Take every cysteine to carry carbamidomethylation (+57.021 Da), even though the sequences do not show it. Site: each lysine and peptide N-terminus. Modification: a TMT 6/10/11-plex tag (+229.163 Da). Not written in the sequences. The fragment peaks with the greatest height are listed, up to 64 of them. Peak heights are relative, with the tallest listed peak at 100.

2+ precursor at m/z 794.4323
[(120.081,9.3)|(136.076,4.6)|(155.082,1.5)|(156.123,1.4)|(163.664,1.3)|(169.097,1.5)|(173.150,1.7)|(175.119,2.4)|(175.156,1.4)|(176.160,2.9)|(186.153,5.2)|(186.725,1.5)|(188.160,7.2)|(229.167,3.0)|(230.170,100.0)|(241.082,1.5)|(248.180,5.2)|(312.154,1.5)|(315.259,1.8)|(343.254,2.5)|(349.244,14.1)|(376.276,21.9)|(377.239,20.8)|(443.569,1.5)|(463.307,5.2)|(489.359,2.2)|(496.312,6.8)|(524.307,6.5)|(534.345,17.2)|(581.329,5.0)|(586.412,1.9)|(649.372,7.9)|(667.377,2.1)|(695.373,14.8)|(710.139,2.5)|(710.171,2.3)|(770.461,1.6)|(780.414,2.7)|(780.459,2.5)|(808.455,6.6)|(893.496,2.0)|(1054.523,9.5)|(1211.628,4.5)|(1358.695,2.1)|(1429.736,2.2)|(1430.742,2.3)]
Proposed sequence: FFGNLMDASK [99%]
Modifications: only the fixed ones; Molecular formula: C67[13C]8H116N14[15N]2O19S; Precursor error: -2.0 ppm; Bond coverage: 9 of 9; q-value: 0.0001; Source protein: Phosphoglucomutase-1 (Pgm1, Q9D0F9); Position in protein: 361-370; Neutral mass: 1586.850 Da; Stretches of unproven order: none
Fragment matches: 120.081 -> imm. F | 230.170 -> intact tag | 349.244 -> a(1) | 376.276 -> y(1) | 377.239 -> b(1) | 463.307 -> y(2) | 496.312 -> a(2) | 524.307 -> b(2) | 534.345 -> y(3) | 581.329 -> b(3) | 649.372 -> y(4) | 667.377 -> a(4) | 695.373 -> b(4) | 780.414 -> y(5) | 780.459 -> a(5) | 808.455 -> b(5) | 893.496 -> y(6) | 1054.523 -> b(7) | 1211.628 -> y(9)

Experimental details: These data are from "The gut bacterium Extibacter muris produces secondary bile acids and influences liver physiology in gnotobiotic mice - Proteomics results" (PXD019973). Derived from Mus musculus. Experimental condition: material: liver. Digested with trypsin. Run on Q Exactive HF.